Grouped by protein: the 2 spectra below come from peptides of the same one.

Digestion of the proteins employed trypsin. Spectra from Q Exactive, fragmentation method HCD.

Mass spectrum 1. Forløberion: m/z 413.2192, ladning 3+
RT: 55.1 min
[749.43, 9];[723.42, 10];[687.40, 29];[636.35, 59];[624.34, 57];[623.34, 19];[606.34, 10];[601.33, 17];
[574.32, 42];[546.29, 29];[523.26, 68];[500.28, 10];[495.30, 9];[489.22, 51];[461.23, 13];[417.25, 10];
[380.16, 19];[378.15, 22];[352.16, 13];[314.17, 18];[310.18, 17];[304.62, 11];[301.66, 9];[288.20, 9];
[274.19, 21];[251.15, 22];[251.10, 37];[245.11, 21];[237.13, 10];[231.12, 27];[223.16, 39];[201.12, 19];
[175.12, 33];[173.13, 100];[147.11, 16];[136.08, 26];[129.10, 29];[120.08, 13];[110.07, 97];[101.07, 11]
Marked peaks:
- 175.12: y1 +R
- 523.26: y4 +GQY
- 636.35: y5 +L
- 749.43: y6 +L
- 237.13: b2 +HV
- 352.16: b3 +D
- 489.22: b4 +H
- 245.11: b4^2+
- 301.66: b5^2+ +L
- 461.23: a4
- 101.07: Q immonium
- 110.07: H immonium
- 136.08: Y immonium
Call: HVDHLLGQYR, probability 0.99

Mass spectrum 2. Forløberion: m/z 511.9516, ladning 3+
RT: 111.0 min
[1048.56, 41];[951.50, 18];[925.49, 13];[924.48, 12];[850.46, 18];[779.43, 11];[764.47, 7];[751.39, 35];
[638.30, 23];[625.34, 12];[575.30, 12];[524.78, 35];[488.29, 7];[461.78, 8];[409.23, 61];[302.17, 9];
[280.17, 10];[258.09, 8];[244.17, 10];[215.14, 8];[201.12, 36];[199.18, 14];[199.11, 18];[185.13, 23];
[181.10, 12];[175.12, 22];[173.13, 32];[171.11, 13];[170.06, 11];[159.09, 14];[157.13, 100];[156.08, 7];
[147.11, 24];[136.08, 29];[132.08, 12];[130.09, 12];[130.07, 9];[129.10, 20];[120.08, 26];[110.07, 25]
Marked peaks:
- 175.12: y1 +R
- 409.23: y3 +PH
- 638.30: y5 +ND
- 751.39: y6 +L
- 850.46: y7 +V
- 951.50: y8 +T
- 1048.56: y9 +P
- 524.78: y9^2+
- 575.30: y10^2+ +T
- 185.13: b2 +AI
- 157.13: a2
- 244.17: a3
- 171.11: TP-CO internal
- 173.13: IS-CO internal
- 181.10: TP-H2O internal
- 199.11: TP internal
- 201.12: IS internal
- 215.14: LT internal
- 302.17: SLT internal
- 110.07: H immonium
Call: AISLTPTVLNDPHR, probability 0.99

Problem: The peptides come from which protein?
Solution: Centrosomal protein 128 (CEP128, A0A8V0XJI2, Gallus gallus).

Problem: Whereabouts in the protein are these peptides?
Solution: HVDHLLGQYR (57-66), AISLTPTVLNDPHR (856-869).

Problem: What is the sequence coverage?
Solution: The protein has 1104 residues and they cover 24 of them (2%).